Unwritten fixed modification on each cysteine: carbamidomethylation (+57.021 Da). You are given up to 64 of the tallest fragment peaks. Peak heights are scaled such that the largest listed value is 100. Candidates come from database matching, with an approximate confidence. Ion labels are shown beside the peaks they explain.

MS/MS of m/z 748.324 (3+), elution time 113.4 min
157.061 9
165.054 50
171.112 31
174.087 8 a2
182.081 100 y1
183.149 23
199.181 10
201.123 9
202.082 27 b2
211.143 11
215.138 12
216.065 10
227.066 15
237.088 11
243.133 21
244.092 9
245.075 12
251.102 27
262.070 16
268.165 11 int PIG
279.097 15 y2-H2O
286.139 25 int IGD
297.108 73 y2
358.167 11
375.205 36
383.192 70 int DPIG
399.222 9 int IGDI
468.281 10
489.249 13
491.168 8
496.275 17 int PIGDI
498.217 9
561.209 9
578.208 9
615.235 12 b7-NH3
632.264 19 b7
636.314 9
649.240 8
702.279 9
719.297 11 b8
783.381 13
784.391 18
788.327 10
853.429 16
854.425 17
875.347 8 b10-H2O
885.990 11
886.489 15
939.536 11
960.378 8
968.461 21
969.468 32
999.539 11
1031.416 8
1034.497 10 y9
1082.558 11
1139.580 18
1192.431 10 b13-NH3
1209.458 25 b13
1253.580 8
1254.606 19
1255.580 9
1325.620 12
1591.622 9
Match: NSSSGQASSSSNDPIGDILEDY - 90%
Modifications: none
Explained intensity: 40%
Backbone bonds with an ion: 6 of 21
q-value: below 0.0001
Protein's organism: Streptococcus mutans
Residues the ladder does not order: N1-S2, S3-A7, S9-D13, P14-E20

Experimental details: This one is from Streptococcus mutans serotype C. Conditions of this sample: material: cytoplasmic membrane; medium: Terleckyj defined medium; genotype: sfp deletion. Digestion protease: trypsin. The mass spectrometer used for acquisition was Q Exactive HF.